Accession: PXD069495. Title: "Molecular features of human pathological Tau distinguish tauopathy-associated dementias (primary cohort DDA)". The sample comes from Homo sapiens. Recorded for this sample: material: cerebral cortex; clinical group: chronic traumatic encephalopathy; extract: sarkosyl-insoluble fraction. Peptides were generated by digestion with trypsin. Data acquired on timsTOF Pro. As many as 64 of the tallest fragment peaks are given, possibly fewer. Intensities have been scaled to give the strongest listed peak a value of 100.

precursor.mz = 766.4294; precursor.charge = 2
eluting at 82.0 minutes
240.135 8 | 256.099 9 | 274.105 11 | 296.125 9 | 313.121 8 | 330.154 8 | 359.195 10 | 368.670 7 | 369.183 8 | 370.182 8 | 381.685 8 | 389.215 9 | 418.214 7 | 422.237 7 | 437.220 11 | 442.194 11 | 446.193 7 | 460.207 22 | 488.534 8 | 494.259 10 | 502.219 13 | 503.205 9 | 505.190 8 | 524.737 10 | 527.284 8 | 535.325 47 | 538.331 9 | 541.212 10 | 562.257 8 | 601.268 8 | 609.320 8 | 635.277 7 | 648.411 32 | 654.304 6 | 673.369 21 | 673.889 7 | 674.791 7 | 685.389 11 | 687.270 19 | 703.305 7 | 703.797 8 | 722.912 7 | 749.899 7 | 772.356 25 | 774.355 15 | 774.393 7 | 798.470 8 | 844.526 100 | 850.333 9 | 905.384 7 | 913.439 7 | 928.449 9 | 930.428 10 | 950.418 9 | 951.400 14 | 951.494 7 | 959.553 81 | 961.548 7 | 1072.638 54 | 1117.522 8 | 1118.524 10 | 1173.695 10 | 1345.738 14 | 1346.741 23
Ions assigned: y3 +FQK (422.237) | y4 +L (535.325) | y5 +I (648.411) | y7 +PV (844.526) | y8 +D (959.553) | y9 +I (1072.638) | y10 +T (1173.695) | y12 +GN[Deamidated] (1345.738) | y12++ (673.369) | y13++ +V (722.912) | b5 (460.207) | b5-H2O (442.194) | int(GN[Deamidated]T) (274.105) | y12 iso1 (1346.741)
Plausible peptides: {"SVGN[Deamidated]TIDPVILFQK": "probable, 95%"}
Mods: deamidation on N4; Precursor error: +9.7 ppm; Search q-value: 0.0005; Protein match: Microtubule-associated protein 1B (MAP1B, P46821); Protein positions: 401-414; Protein's organism: Homo sapiens; Residues the ladder does not order: G3-N4, P8-V9, F12-K14